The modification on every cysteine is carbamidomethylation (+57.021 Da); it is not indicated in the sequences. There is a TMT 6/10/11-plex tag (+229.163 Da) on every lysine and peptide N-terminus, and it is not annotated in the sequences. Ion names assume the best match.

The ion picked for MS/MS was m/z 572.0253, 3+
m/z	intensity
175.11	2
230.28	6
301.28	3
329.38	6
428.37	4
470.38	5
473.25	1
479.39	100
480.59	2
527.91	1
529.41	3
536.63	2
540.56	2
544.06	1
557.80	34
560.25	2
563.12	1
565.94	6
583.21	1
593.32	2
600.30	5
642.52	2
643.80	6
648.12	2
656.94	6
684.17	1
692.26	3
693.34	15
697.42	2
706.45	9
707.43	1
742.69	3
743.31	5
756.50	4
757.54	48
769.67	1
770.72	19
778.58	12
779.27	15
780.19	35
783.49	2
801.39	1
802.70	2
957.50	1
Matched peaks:
  329.38 b1
  428.37 b2
  470.38 y6-H2O++
  479.39 y6++
  529.41 b3
  557.80 b6++
  600.30 y5
  642.52 b4
  643.80 y9++
  656.94 b8++
  693.34 y10++
  706.45 b9++
  757.54 b5
  770.72 b10++
Likeliest peptide: VVTLDKPTVQR (near certain, 99%)
Chemical formula: C71[13C]8H138N18[15N]2O21
Monoisotopic mass: 1713.0554 Da
Precursor mass error: -0.8 ppm
Protein's organism: Paratrimastix pyriformis
Observed mass: 1713.054 Da
Residues whose order the peaks leave open: P7-T8

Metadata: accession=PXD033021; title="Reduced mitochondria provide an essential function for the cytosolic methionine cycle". Organism(s): Paratrimastix pyriformis. Recorded for this sample: material: cells; tmt channels: differential centrifugation subcellular fractions (LOPIT). The digest was prepared with trypsin. Acquired on Orbitrap Fusion with CID. Fragment masses are of low resolution, good to about 0.5 m/z.